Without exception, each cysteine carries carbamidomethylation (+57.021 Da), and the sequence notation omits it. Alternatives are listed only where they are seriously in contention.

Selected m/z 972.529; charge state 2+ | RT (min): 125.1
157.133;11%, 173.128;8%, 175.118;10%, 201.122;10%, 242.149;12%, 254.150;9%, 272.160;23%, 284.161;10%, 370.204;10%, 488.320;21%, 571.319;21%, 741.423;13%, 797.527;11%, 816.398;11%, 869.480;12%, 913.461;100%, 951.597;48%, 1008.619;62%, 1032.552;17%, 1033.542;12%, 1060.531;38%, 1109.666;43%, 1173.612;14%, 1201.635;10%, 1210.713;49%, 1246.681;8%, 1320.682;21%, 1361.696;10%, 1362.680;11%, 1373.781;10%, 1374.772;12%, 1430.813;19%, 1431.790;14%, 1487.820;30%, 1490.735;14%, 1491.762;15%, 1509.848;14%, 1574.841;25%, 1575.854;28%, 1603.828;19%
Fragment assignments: 175.118 -> y1 +R, 488.320 -> y4 +SLL, 797.527 -> y7 +PLV, 951.597 -> y9 +PG, 1008.619 -> y10 +G, 1109.666 -> y11 +T, 1210.713 -> y12 +T, 1373.781 -> y13 +Y, 1430.813 -> y14 +G, 1487.820 -> y15 +G, 1574.841 -> y16 +S, 242.149 -> b3 +ALG, 370.204 -> b5 +GA, 157.133 -> a2, 173.128 -> internal SL-28, 201.122 -> internal SL, 1575.854 -> y16 M+1
Sequence: ALGGASGGYTTGPGPLVSLLR [confident, 99%]
Formula: C86H142N24O27; Explained intensity: 49%; Organism: Homo sapiens; Neutral mass: 1943.043 Da; Order not fixed by the main ion series: A1-G3, G4-A5, P13-G14, P15-V17, S18-L20

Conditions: This one is from Homo sapiens. Experimental condition: material: retinal pigment epithelium, organelle-enriched fraction; clinical group: early AMD (Minnesota Grading System stage 2). enzyme=trypsin. Data were collected on Orbitrap Fusion Lumos.